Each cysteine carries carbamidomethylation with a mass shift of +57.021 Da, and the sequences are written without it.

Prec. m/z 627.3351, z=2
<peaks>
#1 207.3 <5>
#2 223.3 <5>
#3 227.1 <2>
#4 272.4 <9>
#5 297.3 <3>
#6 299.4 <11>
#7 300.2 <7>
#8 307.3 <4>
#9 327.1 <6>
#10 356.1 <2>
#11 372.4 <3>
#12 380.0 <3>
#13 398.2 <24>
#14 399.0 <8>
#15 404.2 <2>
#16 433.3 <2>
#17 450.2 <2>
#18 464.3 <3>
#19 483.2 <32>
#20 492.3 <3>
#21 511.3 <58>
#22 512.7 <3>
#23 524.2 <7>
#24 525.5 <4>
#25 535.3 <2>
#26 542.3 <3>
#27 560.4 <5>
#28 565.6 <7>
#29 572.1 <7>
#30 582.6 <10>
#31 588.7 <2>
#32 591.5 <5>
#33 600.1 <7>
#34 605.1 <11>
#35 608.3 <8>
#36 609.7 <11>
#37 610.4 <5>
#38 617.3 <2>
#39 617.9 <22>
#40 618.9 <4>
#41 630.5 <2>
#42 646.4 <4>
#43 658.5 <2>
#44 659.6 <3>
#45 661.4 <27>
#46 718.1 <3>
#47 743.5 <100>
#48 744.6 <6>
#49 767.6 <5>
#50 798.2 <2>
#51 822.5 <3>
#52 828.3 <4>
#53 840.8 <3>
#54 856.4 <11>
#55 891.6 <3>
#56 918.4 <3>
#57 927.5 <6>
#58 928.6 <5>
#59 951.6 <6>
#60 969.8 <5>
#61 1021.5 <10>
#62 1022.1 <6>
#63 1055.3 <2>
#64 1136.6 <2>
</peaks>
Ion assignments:
b2: 327.1
y6(2+): 372.4
b3: 398.2
b3 13C: 399.0
y3: 404.2
y8(2+): 464.3
a4: 483.2
b4: 511.3
b5: 608.3
y5: 646.4
y6: 743.5
y6 13C: 744.6
y7: 856.4
y8: 927.5
Peptide candidates:
#1 YYAIPEIQTR (prob. 95%)
Error: +8.3 ppm; Intensity explained: 51%; Backbone bonds with an ion: 5 of 9; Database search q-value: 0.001; Species: Serendipita vermifera; Measured neutral mass: 1252.656 Da; Residues whose order the peaks leave open: E6-I7, Q8-R10

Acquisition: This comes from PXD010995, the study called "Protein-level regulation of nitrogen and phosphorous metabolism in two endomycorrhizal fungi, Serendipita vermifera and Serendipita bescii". The biological material was derived from Serendipita vermifera MAFF 305830. Experimental condition: method: 2D LC-MS/MS, LTQ Orbitrap. The enzyme used for digestion was trypsin. Fragment masses are of low resolution, good to about 0.5 m/z.